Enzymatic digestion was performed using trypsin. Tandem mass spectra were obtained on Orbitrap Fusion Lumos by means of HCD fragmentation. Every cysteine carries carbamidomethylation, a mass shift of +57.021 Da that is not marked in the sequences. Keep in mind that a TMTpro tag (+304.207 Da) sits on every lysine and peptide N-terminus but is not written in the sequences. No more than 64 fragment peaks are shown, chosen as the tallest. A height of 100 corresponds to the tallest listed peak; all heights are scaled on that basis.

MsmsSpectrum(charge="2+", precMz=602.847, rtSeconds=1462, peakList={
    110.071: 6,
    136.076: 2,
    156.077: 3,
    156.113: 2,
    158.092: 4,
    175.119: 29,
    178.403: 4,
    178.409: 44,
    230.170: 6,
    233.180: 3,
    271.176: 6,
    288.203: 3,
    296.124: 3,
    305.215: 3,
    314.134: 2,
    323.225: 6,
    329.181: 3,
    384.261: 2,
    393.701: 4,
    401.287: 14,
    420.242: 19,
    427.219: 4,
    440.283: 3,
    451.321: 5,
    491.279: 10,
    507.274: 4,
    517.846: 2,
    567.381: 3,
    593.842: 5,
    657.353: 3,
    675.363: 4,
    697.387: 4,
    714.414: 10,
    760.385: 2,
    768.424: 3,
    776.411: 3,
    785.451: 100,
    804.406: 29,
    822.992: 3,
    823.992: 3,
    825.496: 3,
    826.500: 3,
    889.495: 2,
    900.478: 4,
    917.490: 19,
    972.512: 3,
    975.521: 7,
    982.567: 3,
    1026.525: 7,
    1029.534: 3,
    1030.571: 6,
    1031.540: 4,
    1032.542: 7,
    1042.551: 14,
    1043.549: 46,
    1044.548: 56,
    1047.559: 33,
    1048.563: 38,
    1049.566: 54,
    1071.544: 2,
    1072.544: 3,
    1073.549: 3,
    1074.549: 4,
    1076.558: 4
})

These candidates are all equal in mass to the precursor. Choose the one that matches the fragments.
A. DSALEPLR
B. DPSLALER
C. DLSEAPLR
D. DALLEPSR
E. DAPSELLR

E fits best. Totals of matched b and y ions: 7 for A, 4 for B, 6 for C, 6 for D and 11 for E.

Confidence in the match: secure
Fragment annotation: 175.119 -> y1, 288.203 -> y2, 401.287 -> y3, 714.414 -> y6, 785.451 -> y7, 420.242 -> b1, 491.279 -> b2, 675.363 -> b4, 804.406 -> b5, 917.490 -> b6, 1030.571 -> b7, 158.092 -> y1-NH3, 271.176 -> y2-NH3, 384.261 -> y3-NH3, 697.387 -> y6-NH3, 768.424 -> y7-NH3, 657.353 -> b4-H2O, 776.411 -> a5, 889.495 -> a6, 593.842 -> parent-H2O 2+, 296.124 -> PSE-H2O internal, 314.134 -> PSE internal, 427.219 -> PSEL internal, 305.215 -> cleaved tag